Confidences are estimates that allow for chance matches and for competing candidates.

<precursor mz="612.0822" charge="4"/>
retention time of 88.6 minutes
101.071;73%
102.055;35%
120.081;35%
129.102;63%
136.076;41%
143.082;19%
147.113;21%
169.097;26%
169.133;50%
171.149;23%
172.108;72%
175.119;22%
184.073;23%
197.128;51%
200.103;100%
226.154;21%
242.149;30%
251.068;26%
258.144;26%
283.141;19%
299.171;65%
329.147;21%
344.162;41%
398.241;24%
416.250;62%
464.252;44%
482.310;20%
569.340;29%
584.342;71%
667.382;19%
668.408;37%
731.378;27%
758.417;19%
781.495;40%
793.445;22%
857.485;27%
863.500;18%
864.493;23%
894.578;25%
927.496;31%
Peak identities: 147.113 = y1 +K; 416.250 = y4 +PAT; 584.342 = y6 +PA; 731.378 = y7 +M[Oxidation]; 927.496 = y9 +PV; 464.252 = y9(2+); 200.103 = b2 +[Carbamidomethyl]-AA; 299.171 = b3 +V; 398.241 = b4 +V; 129.102 = y1-H2O; 667.382 = y7-CH4SO; 863.500 = y9-CH4SO; 101.071 = a1; 172.108 = a2; 143.082 = internal-AA; 169.097 = internal-AP; 169.133 = internal-PV-CO; 197.128 = internal-PV; 226.154 = internal-PK; 344.162 = internal-PVM[Oxidation]; 102.055 = Imm-E
Top candidate: [Carbamidomethyl]-AAVVADPKPVLEEAAPVM[Oxidation]PAPATK
Confidence in the match: toss-up, 40%
Runners-up: none

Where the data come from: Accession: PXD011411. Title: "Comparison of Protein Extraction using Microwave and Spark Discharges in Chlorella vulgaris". Species of origin: Chlorella vulgaris. Conditions of this sample: material: whole cells; treatment: spark discharge; extract: pellet; time: directly processed. Digested with trypsin. Mass spectrometer Q Exactive, fragmentation HCD.